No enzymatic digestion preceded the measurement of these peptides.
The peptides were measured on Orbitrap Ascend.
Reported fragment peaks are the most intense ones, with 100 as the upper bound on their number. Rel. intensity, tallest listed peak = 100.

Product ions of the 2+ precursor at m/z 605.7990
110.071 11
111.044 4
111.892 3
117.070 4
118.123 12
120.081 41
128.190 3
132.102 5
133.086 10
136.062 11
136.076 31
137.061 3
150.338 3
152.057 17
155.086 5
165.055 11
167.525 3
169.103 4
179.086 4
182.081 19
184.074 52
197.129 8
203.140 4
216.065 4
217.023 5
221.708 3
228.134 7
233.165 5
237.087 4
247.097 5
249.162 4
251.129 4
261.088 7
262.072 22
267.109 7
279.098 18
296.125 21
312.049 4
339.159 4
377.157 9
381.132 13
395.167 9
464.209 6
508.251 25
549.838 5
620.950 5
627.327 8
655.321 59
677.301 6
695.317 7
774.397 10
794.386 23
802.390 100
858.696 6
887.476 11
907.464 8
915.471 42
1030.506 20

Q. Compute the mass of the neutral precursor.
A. Taking the proton mass 1.00728 off the m/z and then multiplying by 2 gives 1209.583 Da.

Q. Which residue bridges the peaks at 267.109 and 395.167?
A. The distance between the peaks is 128.058, which fits the residue mass of glutamine (Q), 128.059.

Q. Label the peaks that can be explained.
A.
ion	m/z
y(1)	182.081
y(2)	296.125
b(2)	267.109
b(3)	395.167
b(4)	508.251
b(5)	655.321
b(6)	802.390
b(7)	915.471
y(2)-NH3	279.098
b(3)-H2O	377.157
a(5)	627.327
a(6)	774.397
a(7)	887.476
internal-IN	228.134
imm(H)	110.071
imm(F)	120.081
imm(Y)	136.076

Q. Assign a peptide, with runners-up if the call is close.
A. {"HEQLFFINY": 0.99}

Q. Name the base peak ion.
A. Peak at m/z 802.390, assigned b(6): the first 6 residues (HEQLFF), charge 1+.

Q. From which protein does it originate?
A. Membrane metallo-endopeptidase-like 1 (MMEL1, Q495T6), residues 711 to 719.